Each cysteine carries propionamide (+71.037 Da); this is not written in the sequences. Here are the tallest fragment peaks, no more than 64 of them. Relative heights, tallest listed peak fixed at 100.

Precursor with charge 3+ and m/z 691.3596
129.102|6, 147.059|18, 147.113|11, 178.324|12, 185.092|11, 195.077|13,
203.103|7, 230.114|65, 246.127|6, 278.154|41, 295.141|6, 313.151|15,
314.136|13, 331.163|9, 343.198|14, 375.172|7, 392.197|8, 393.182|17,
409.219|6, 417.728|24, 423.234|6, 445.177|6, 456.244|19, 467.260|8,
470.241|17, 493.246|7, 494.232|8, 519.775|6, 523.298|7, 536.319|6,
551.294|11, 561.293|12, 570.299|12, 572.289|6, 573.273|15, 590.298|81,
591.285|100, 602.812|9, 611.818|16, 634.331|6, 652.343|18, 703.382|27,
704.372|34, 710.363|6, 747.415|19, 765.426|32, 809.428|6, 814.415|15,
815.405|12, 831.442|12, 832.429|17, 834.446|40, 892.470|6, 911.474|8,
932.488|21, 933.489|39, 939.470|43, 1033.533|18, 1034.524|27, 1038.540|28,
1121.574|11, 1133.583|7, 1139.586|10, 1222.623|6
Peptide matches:
1. TQLAHTLCVTTQLPTNMK at M+1 | fair
2. TQLAHTLCVTTQ[Deamidated]LPTNMK | speculative
Observed mass: 2071.057 Da (M+1 peak)
Fragment annotation (top candidate): y1 (147.113), y2 (278.154), y3 (392.197), y4 (493.246), y5 (590.298), y6 (703.382), y7 (831.442), y8 (932.488), y9 (1033.533), b2 (230.114), b3 (343.198), b5 (551.294), b6 (652.343), b7 (765.426), b8 (939.470), b8^2 (470.241), b9 (1038.540), b9^2 (519.775), b10 (1139.586), b10^2 (570.299), y1-18 (129.102), y3-17 (375.172), y5-18 (572.289), y5-17 (573.273), y7-17 (814.415), b6-18 (634.331), b7-18 (747.415), b10-18 (1121.574), b10-18^2 (561.293), b11-18 (1222.623), b11-18^2 (611.818), a5 (523.298), a8 (911.474), internal TT-18 (185.092), internal TT (203.103), internal PTN-18 (295.141), internal PTN (313.151), internal TTQ (331.163), internal LAHT (423.234), y8 iso1 (933.489)

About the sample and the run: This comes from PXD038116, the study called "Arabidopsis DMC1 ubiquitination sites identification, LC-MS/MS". Conditions of this sample: organism: Arabidopsis thaliana; material: recombinant DMC1 protein purified from Escherichia coli; treatment: in vitro ubiquitination assay. Protein digestion was performed with trypsin. The peptides were measured on Orbitrap Fusion Lumos.